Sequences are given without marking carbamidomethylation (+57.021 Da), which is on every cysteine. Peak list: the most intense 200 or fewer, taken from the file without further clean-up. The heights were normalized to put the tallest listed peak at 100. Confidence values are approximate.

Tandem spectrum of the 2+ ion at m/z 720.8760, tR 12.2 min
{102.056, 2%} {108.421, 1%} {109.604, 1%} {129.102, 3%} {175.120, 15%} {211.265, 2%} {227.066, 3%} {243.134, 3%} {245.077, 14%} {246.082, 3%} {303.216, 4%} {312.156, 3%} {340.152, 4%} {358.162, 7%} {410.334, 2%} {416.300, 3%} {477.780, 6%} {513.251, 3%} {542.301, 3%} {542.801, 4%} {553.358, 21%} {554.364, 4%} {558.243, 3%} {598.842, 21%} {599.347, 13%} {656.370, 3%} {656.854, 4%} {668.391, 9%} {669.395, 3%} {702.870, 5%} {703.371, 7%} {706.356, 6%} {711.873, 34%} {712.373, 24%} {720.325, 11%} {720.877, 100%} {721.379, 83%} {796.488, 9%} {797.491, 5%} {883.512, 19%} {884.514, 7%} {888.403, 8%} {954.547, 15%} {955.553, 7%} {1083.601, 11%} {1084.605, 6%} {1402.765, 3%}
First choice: EDIEASKDHLKR (0.99)
Formula: C60H101N19O22 | Calculated mass: 1439.7369 Da | Intensity explained: 89% | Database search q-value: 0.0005 | Organism: Homo sapiens
Peaks accounted for: 102.056 = a1 | 175.120 = y1 | 227.066 = b2-H2O | 243.134 = internal IE | 245.077 = b2 | 246.082 = b2 M+1 | 303.216 = y2 | 340.152 = b3-H2O | 358.162 = b3 | 416.300 = y3 | 477.780 = y8++ | 542.301 = y9++ | 553.358 = y4 | 554.364 = y4 M+1 | 558.243 = b5 | 598.842 = y10++ | 599.347 = y10++ M+1 | 656.370 = y11++ | 668.391 = y5 | 669.395 = y5 M+1 | 711.873 = parent-H2O++ | 712.373 = parent-H2O++ M+1 | 720.877 = parent++ | 721.379 = parent++ M+1 | 796.488 = y6 | 797.491 = y6 M+1 | 883.512 = y7 | 884.514 = y7 M+1 | 888.403 = b8 | 954.547 = y8 | 955.553 = y8 M+1 | 1083.601 = y9 | 1084.605 = y9 M+1

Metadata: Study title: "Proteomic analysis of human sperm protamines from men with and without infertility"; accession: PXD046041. Taxon: Homo sapiens. Conditions of this sample: material: sperm; extract: acid-extracted protamines, gel bands of protamine 1 and 2. Proteins were proteolysed with trypsin. Instrument used: Orbitrap Fusion Lumos.